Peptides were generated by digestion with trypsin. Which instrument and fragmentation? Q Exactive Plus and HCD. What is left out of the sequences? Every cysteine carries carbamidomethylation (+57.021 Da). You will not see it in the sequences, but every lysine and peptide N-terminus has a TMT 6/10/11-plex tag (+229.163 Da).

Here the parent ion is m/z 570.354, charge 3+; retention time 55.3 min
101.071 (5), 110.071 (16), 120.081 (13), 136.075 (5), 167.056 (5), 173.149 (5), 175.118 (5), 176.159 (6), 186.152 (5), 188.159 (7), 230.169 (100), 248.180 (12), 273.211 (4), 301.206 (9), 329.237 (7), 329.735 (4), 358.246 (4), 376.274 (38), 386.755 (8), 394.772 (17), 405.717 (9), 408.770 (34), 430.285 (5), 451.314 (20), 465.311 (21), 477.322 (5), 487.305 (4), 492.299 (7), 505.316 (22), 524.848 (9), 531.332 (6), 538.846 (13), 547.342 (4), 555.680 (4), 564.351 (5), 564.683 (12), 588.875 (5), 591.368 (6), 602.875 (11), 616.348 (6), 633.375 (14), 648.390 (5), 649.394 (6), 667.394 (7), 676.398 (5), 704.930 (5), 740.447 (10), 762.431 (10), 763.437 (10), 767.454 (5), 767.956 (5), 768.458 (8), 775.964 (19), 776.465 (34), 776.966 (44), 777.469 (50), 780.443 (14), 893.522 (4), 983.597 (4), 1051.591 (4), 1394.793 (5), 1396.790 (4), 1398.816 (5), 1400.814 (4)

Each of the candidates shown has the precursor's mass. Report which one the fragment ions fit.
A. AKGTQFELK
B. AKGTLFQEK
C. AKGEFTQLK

The peptide is AKGTLFQEK (B).

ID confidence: firm
What each peak is: 376.27 = y1; 505.32 = y2; 633.38 = y3; 780.44 = y4; 893.52 = y5; 1051.59 = y7; 704.93 = y8^2+; 301.21 = b1; 329.74 = b2^2+; 358.25 = b3^2+; 408.77 = b4^2+; 465.31 = b5^2+; 538.85 = b6^2+; 602.88 = b7^2+; 667.39 = b8^2+; 487.31 = y2-H2O; 616.35 = y3-NH3; 762.43 = y4-H2O; 273.21 = a1; 564.35 = p-H2O^3+; 564.68 = p-NH3^3+; 101.07 = imm Q; 120.08 = imm F; 230.17 = intact tag